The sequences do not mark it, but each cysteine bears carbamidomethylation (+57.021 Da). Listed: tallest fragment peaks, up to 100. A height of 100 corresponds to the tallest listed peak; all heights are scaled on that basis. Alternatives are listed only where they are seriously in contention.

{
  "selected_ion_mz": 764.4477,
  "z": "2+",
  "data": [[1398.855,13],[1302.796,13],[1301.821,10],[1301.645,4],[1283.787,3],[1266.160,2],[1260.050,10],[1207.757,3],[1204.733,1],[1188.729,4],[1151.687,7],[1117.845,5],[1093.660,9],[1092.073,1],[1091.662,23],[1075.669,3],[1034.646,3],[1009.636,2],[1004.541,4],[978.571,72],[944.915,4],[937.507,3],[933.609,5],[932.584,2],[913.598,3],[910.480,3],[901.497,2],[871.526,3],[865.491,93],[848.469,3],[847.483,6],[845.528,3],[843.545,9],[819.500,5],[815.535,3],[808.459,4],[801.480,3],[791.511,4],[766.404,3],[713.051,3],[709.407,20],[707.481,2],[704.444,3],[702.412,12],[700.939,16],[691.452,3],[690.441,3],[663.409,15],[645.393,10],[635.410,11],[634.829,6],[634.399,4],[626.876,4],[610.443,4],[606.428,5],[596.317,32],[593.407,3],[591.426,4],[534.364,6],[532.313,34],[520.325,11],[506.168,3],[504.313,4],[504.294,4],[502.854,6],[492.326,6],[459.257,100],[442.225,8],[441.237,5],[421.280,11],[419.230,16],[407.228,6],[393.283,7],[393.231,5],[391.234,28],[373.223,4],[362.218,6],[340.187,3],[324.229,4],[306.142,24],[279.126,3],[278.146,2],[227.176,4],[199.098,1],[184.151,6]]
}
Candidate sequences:
1) EPPLLLGVLHPNTK, probability 0.99
Mods: none; Precursor mass error: -0.8 ppm; Explained intensity: 63%; Backbone bonds with an ion: 8 of 13; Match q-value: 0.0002; Protein match: Adipocyte plasma membrane-associated protein (APMAP, Q9HDC9); Organism: Homo sapiens; Observed mass: 1526.881 Da; Residues the ladder does not order: G7-V8, P11-K14
Interpreted peaks: 459.257: y4, 865.491: y8, 978.571: y9, 532.313: b5-H2O, 596.317: y5, 306.142: b3-H2O, 1091.662: y10, 709.407: y6, 419.230: b4-H2O, 663.409: b6, 1398.855: y13, 702.412: b7-H2O, 421.280: PPLL internal, 645.393: b6-H2O, 442.225: y4-NH3, 847.483: y8-H2O, 534.364: PPLLL internal, 819.500: b8, 324.229: PLL internal, 227.176: LL internal, 593.407: PLLLGV internal, 801.480: b8-H2O, 1283.787: y12-H2O, 848.469: y8-NH3, 932.584: b9, 1204.733: y11

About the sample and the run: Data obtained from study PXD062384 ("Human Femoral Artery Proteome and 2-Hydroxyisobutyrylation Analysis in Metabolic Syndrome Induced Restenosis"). The sample was sourced from Homo sapiens. Enzyme used for proteolysis: trypsin. Spectra were acquired on timsTOF Pro. The software merged each recognised isotope cluster into one peak at charge 1.